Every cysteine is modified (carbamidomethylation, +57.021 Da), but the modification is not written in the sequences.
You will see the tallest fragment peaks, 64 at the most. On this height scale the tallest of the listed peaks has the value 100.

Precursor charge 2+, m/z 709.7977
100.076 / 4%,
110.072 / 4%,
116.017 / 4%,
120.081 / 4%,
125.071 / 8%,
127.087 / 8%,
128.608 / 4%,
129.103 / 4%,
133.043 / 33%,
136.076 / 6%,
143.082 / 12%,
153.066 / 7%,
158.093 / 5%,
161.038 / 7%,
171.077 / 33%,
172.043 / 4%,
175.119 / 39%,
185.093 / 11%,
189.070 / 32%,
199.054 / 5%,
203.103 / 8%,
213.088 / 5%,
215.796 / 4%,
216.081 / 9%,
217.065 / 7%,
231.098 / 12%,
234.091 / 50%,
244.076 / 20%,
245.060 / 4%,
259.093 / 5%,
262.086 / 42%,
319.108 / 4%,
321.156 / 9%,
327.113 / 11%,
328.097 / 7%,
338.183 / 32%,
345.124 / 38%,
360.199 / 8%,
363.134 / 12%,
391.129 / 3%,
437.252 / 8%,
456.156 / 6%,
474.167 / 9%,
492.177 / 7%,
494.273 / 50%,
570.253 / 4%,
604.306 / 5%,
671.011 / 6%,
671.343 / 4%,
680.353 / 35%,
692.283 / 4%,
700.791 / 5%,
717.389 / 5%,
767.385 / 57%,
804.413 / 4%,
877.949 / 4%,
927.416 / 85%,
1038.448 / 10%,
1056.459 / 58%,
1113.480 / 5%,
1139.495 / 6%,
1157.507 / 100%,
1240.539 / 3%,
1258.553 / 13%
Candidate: CTTECSWGVYR, 99%
Chemical formula: C59H87N17O20S2
Mass error: +3.8 ppm
Backbone bonds with an ion: 10 of 10
Precursor neutral mass: 1417.581 Da
Peak assignments: 133.043 (a1), 136.076 (imm. Y), 158.093 (y1-17), 175.119 (y1), 185.093 (TT-18 internal), 203.103 (TT internal), 213.088 (TE-18 internal), 231.098 (TE internal), 234.091 (a2), 244.076 (b2-18), 262.086 (b2), 321.156 (y2-17), 338.183 (y2), 345.124 (b3-18), 363.134 (b3), 391.129 (TEC internal), 437.252 (y3), 474.167 (b4-18), 492.177 (b4), 494.273 (y4), 570.253 (y9-18(2+)), 680.353 (y5), 700.791 (prec-18(2+)), 767.385 (y6), 927.416 (y7), 1038.448 (y8-18), 1056.459 (y8), 1139.495 (y9-18), 1157.507 (y9), 1240.539 (y10-18), 1258.553 (y10)

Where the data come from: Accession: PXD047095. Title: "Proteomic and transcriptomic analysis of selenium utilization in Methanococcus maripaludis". Organism: Methanococcus maripaludis. Sample conditions: strain: JJ (DSM 2067); genome: CP026606; material: cells; medium: McSe medium. enzyme=trypsin. The spectra come from Q Exactive, and fragmentation was by HCD.